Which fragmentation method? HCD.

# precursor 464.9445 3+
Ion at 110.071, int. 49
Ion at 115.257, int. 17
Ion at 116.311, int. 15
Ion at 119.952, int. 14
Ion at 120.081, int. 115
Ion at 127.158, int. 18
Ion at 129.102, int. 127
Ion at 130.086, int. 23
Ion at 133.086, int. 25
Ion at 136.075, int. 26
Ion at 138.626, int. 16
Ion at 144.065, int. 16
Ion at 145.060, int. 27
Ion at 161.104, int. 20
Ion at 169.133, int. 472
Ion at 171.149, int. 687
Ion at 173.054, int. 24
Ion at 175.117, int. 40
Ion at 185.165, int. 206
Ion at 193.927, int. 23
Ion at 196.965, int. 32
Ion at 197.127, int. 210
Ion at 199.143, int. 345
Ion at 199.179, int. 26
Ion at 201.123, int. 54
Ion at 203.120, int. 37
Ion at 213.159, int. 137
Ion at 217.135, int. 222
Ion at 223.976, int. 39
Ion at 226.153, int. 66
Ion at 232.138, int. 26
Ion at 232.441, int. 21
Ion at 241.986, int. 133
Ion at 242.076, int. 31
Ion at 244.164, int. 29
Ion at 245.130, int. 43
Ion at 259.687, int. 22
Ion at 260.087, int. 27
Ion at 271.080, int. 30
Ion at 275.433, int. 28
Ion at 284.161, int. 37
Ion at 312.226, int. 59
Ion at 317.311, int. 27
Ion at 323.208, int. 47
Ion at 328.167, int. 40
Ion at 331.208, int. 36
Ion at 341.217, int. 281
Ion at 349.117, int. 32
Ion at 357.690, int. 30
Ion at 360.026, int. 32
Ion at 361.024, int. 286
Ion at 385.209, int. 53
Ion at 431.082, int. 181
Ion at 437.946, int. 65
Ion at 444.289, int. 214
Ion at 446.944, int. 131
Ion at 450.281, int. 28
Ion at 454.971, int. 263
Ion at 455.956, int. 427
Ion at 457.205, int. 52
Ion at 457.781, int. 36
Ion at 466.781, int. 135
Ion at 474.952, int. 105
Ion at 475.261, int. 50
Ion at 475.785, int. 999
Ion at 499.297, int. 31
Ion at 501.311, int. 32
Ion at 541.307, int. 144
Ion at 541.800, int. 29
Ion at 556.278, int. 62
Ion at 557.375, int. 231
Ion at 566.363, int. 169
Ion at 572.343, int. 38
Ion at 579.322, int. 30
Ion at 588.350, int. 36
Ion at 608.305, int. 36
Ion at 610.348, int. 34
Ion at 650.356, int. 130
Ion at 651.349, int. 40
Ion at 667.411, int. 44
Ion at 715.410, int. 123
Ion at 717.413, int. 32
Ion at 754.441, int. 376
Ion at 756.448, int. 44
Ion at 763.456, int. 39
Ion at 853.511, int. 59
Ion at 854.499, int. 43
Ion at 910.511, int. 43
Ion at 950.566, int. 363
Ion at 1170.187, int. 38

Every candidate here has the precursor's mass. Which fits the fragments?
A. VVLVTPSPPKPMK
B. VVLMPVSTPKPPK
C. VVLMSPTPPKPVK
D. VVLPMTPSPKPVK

Final answer: B, VVLMPVSTPKPPK. Ion matches (b and y): 3 for A, 11 for B, 5 for C and 4 for D.

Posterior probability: 99%
Annotated peaks: 129.102: y1-H2O, 130.086: y1-NH3, 171.149: a2, 199.143: b2, 226.153: y2-H2O, 244.164: y2, 284.161: int(PVS), 312.226: b3, 323.208: y3-H2O, 328.167: int(MPV), 341.217: y3, 385.209: int(PVST), 466.781: y9-H2O^2+, 475.785: y9^2+, 541.307: y10^2+, 566.363: y5, 667.411: y6, 754.441: y7, 853.511: y8, 950.566: y9